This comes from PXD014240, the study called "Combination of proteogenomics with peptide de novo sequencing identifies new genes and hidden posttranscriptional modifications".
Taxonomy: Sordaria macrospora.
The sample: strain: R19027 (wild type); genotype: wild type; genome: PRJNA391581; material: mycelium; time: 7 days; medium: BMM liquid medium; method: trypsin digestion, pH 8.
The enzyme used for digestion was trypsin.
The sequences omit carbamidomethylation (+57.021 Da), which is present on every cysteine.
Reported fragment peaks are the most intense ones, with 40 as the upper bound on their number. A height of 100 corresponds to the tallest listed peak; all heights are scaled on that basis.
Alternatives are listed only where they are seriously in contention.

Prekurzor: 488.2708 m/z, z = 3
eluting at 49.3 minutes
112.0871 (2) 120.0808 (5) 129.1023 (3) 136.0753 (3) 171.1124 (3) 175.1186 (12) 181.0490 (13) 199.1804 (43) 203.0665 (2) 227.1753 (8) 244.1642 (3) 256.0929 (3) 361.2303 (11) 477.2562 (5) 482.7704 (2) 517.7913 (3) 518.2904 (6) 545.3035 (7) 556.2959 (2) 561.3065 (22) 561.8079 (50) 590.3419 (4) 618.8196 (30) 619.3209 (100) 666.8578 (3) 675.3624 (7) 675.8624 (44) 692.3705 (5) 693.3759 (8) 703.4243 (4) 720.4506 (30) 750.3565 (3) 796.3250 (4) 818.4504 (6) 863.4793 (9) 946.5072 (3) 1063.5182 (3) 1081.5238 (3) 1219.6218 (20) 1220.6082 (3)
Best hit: LLDSAQDLLYRR [99%]
Mods: none
Error: -2.3 ppm
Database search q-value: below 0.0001
Source protein: E3 ubiquitin-protein ligase listerin (SMACR_04659, A0A8S8ZRZ2)
Location: 515-526
Protein's organism: Sordaria macrospora
Neutral mass: 1461.791 Da
Order not fixed by the main ion series: A5-D7, L8-R11
Matched peaks: R-NH3 immonium 112.0871, Y immonium 136.0753, y(1) 175.1186, a(2) 199.1804, int(DS) 203.0665, b(2) 227.1753, y(3)-NH3 477.2562, y(8)^2 517.7913, y(9)^2 561.3065, y(4)-NH3 590.3419, y(10)^2 618.8196, y(11)^2 675.3624, y(5)-NH3 703.4243, y(5) 720.4506, y(6)-NH3 818.4504, y(7)-NH3 946.5072